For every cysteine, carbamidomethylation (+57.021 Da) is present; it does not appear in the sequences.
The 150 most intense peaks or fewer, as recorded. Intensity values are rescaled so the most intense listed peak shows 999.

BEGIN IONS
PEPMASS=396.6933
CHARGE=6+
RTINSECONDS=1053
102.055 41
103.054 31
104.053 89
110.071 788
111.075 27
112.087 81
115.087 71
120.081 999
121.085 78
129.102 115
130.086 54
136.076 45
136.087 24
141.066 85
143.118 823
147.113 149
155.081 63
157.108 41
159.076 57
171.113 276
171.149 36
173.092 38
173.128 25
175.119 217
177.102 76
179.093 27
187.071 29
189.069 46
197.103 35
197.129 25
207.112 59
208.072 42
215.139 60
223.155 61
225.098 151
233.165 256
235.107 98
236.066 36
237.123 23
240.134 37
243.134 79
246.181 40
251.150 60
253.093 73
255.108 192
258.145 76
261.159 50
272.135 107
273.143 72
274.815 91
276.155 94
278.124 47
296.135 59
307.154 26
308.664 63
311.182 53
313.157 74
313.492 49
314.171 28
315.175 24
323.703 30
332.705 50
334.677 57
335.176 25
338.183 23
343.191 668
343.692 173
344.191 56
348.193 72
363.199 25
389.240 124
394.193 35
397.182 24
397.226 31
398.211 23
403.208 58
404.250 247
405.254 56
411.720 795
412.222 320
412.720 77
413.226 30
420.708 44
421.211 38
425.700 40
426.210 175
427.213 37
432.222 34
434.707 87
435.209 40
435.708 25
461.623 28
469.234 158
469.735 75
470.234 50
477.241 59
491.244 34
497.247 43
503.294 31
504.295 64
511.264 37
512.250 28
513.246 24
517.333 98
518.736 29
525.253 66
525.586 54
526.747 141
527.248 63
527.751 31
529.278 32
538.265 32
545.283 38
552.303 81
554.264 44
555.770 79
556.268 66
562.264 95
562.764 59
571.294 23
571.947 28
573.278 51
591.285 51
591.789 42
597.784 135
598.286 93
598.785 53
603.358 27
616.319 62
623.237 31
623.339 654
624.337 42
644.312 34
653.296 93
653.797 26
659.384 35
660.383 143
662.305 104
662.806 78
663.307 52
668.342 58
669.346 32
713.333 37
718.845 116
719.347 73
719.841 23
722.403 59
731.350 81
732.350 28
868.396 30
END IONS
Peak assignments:
| m/z | ion |
|---|---|
| 175.12 | y1 +R |
| 432.22 | y3 +QE |
| 343.19 | y5++ +PR |
| 411.72 | y6++ +H |
| 274.82 | y6+++ |
| 469.23 | y7++ +D |
| 313.16 | y7+++ |
| 526.75 | y8++ +D |
| 562.26 | y9++ +A |
| 597.78 | y10++ +A |
| 662.31 | y11++ +E |
| 718.85 | y12++ +L |
| 525.25 | y13+++ +H |
| 554.26 | y14+++ +S |
| 187.07 | b2 +AD |
| 497.25 | b5 +RPG |
| 644.31 | b6 +F |
| 591.29 | b11++ |
| 157.11 | y1-H2O |
| 571.29 | y4-NH3 |
| 668.34 | y5-NH3 |
| 334.68 | y5-NH3++ |
| 403.21 | y6-NH3++ |
| 653.30 | y11-H2O++ |
| 159.08 | a2 |
| 616.32 | a6 |
| 155.08 | int PG |
| 197.10 | int SH-CO |
| 215.14 | int LE-CO |
| 223.16 | int HL-CO |
| 225.10 | int SH |
| 243.13 | int LE |
| 251.15 | int HL |
| 253.09 | int DH |
| 272.14 | int DR |
| 278.12 | int ASH-H2O |
| 296.14 | int ASH |
| 311.18 | int RPG |
| 314.17 | int LEA |
| 338.18 | int SHL |
| 426.21 | int DRPG |
| 511.26 | int PRQE |
| 102.06 | imm E |
| 110.07 | imm H |
| 112.09 | imm R-NH3 |
| 120.08 | imm F |
| 111.08 | imm H M+1 |
| 121.09 | imm F M+1 |
| 313.49 | y7+++ M+1 |
| 335.18 | y5-NH3++ M+1 |
| 343.69 | y5++ M+1 |
| 344.19 | y5++ M+2 |
| 412.22 | y6++ M+1 |
| 412.72 | y6++ M+2 |
| 413.23 | y6++ M+3 |
| 427.21 | int DRPG M+1 |
| 469.74 | y7++ M+1 |
| 470.23 | y7++ M+2 |
| 525.59 | y13+++ M+1 |
| 527.25 | y8++ M+1 |
| 527.75 | y8++ M+2 |
| 562.76 | y9++ M+1 |
| 591.79 | b11++ M+1 |
| 598.29 | y10++ M+1 |
| 598.79 | y10++ M+2 |
| 653.80 | y11-H2O++ M+1 |
| 662.81 | y11++ M+1 |
| 663.31 | y11++ M+2 |
| 669.35 | y5-NH3 M+1 |
| 719.35 | y12++ M+1 |
Hits:
- ADRPGFASHLEAADDHPRQER | 0.99
PTMs: none
Monoisotopic mass: 2374.1163 Da
Precursor error: -0.1 ppm
Explained intensity: 56%
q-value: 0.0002
Stretches of unproven order: A1-D2, R3-G5, P17-R18, Q19-E20

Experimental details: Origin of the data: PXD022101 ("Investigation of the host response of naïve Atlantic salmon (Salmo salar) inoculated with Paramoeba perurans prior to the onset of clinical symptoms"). Species: Salmo salar. The sample: material: blood serum. Enzyme: trypsin. Instrument: Q Exactive, HCD.